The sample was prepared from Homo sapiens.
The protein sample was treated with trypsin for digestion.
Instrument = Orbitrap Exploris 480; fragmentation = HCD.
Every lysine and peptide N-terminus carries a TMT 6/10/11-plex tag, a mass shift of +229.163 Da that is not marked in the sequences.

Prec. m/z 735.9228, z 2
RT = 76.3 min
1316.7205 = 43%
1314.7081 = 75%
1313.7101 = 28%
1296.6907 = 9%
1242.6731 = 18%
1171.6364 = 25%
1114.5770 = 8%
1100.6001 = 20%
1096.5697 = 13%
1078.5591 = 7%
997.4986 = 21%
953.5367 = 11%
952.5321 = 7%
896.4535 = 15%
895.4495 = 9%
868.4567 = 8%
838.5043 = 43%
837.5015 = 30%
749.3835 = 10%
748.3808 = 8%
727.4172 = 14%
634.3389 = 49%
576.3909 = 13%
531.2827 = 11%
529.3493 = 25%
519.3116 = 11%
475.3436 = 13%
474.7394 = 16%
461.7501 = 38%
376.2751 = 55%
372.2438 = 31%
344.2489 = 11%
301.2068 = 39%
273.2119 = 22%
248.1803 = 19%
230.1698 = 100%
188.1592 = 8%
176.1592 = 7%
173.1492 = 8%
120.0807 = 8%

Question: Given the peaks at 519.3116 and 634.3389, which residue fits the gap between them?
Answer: The distance between the peaks is 115.0273, which fits the residue mass of aspartate (D), 115.0269.

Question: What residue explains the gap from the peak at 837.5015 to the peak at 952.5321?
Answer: Spacing 115.0306 -> aspartate (D), residue mass 115.0269.

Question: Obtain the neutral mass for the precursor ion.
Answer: It comes to 1469.831 Da, via (m/z − 1.00728) × 2.

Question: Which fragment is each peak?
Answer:
Imm-F: 120.0807
cleaved tag: 230.1698
a1: 273.2119
b1: 301.2068
a2: 344.2489
b2: 372.2438
y1: 376.2751
y2: 475.3436
b3: 519.3116
y3: 576.3909
b4: 634.3389
b6: 748.3808
y6: 837.5015
b7: 895.4495
y7: 952.5321

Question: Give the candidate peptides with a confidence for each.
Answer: {"AAFDGGFTVK": "99%"}

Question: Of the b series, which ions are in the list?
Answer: b1, b2, b3, b4, b6 and b7.

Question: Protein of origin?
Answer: Lon protease homolog 2, peroxisomal (LONP2, Q86WA8), residues 833 to 842.

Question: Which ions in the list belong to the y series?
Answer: y1, y2, y3, y6 and y7.

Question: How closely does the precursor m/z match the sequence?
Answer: m/z (calc) = 735.9215; error = +1.8 ppm.